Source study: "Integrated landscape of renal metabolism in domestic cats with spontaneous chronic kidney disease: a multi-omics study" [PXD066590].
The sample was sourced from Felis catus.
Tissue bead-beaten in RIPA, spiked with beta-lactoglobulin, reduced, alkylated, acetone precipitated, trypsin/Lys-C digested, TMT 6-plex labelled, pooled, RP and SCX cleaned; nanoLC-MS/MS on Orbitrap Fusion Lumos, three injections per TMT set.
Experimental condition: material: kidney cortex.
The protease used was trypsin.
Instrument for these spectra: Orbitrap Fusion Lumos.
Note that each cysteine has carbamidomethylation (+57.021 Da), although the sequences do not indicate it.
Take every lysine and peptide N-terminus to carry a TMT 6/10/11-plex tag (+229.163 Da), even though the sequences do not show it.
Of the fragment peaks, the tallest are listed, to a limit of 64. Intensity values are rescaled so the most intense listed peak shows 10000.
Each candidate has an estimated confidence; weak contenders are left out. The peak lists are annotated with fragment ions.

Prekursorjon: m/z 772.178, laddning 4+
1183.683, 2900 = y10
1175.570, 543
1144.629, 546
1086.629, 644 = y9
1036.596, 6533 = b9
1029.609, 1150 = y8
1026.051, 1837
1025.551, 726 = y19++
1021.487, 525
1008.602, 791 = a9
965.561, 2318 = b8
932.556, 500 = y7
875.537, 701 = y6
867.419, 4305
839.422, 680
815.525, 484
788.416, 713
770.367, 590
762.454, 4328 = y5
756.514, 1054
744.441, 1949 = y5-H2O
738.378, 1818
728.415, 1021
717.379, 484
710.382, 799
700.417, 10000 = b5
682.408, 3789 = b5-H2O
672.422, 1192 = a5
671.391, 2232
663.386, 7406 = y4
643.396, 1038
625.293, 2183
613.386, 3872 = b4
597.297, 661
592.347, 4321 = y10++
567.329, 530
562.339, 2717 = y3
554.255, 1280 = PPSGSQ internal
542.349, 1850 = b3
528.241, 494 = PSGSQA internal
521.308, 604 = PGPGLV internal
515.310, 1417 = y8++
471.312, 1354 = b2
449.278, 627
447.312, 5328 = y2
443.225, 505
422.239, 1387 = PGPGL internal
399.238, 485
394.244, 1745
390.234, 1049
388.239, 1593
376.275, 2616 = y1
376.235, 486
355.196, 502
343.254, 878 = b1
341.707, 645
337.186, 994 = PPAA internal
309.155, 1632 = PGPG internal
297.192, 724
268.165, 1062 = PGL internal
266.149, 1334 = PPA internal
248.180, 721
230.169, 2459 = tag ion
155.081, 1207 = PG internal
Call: LQAASPPAAPPSGSQALEPGPGLVTDAK (secure)
Mods: only the fixed ones | Share of listed intensity explained: 72% | Cleavages seen: 17 of 27 | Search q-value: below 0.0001 | Order not shown by the fragments: P6-A8, P10-E18